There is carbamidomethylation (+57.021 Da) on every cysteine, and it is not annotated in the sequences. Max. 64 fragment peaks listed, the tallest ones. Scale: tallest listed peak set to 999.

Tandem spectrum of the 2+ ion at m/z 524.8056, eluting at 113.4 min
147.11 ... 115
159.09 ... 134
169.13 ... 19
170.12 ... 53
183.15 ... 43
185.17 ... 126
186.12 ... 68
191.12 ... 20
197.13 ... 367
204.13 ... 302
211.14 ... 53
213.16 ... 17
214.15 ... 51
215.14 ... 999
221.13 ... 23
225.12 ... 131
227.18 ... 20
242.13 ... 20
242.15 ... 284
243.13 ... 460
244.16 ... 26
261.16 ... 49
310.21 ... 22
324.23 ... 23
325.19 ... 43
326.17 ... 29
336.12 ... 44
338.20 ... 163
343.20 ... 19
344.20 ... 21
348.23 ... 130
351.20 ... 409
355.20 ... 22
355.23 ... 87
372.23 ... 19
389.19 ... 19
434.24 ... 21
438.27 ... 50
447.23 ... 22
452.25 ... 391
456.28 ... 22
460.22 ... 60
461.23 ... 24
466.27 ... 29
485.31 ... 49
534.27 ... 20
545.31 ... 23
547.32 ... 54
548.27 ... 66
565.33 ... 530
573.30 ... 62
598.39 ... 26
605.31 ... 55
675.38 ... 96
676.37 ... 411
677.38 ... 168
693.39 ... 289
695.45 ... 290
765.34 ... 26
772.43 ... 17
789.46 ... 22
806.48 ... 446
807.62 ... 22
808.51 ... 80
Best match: EILQLTFGK
Confidence: almost certain
Modifications: none
Elemental formula: C49H81N11O14
Calculated monoisotopic mass: 1047.5964 Da
Mass error: +0.2 ppm
Intensity explained: 70%
Cleavages seen: 7 of 8
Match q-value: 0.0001
Source protein: Amidase (B9G79_05750, A0A1Z3N6M9)
Location: 351-359
Protein's organism: Bdellovibrio bacteriovorus
Precursor neutral mass: 1047.597 Da
Stretches of unproven order: E1-I2
Peak annotations:
mz,ion
147.11,y1
186.12,y2-H2O
204.13,y2
214.15,LQ-CO internal
215.14,a2
225.12,b2-H2O
227.18,IL internal
242.15,LQ internal
243.13,b2
325.19,QLT-H2O internal
338.20,b3-H2O
343.20,QLT internal
351.20,y3
355.23,ILQ internal
434.24,y4-H2O
452.25,y4
456.28,LQLT internal
466.27,b4-H2O
547.32,y5-H2O
565.33,y5
675.38,y6-H2O
676.37,y6-NH3
693.39,y6
806.48,y7
Another precursor seems to contribute: LVYGDAWCASWNK (3+), giving b2 213.16, y2 261.16, y4 534.27, b5 548.27, y5 605.31, y6 765.34

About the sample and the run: Enzyme used for proteolysis: trypsin. How were the ions fragmented? By HCD.